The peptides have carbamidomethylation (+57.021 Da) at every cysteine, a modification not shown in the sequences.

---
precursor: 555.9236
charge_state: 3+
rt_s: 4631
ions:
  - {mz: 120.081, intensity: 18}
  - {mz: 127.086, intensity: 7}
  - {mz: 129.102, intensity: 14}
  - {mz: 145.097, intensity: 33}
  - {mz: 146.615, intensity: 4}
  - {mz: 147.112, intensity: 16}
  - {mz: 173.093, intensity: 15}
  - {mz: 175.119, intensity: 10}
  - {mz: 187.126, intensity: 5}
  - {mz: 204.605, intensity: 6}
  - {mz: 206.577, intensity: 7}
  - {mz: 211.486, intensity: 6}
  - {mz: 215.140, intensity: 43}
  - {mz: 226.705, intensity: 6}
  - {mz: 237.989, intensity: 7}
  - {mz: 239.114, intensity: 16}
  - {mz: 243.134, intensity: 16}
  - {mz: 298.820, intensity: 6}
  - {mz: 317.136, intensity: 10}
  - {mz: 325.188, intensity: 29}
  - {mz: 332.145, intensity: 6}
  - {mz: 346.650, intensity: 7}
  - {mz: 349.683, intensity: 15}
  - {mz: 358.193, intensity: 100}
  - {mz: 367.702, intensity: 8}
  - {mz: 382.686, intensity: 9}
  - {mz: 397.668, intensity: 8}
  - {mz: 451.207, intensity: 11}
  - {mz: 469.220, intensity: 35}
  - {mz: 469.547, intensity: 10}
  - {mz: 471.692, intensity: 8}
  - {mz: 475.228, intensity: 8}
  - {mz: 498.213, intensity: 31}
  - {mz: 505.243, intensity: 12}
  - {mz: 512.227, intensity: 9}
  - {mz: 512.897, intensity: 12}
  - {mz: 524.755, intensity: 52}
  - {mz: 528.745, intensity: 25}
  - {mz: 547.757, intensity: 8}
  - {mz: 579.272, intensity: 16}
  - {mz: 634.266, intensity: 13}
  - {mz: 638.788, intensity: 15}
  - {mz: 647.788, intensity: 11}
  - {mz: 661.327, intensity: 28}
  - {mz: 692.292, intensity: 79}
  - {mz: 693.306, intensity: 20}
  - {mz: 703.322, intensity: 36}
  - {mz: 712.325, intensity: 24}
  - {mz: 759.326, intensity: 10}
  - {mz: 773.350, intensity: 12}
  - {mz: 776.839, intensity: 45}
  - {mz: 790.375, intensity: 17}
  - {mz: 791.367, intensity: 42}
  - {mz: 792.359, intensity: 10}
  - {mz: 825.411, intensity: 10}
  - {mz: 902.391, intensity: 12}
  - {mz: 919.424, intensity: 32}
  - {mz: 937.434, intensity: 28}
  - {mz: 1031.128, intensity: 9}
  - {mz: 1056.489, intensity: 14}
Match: IEEHTHQVGHCYR (confident, 99%)
Chemical formula: C70H104N24O22S | Calculated monoisotopic mass: 1664.7478 Da | Mass error: +0.7 ppm | Backbone bonds with an ion: 10 of 12 | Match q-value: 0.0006 | Protein match: Valine--tRNA ligase (valS, P56000) | Position in protein: 340-352 | Organism: Helicobacter pylori | Measured neutral mass: 1664.749 Da
Interpreted peaks:
y1	175.119
a2	215.140
internal-HT	239.114
b2	243.134
y5++	346.650
y3	498.213
y8++	528.745
y9++	579.272
y10-H2O++	638.788
y10++	647.788
y5	692.292
y11-H2O++	703.322
y11++	712.325
y12++	776.839
y6	791.367
y7-NH3	902.391
y7	919.424
y8	1056.489

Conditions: Conditions of this sample: organism: Helicobacter pylori. The proteins were cleaved with trypsin.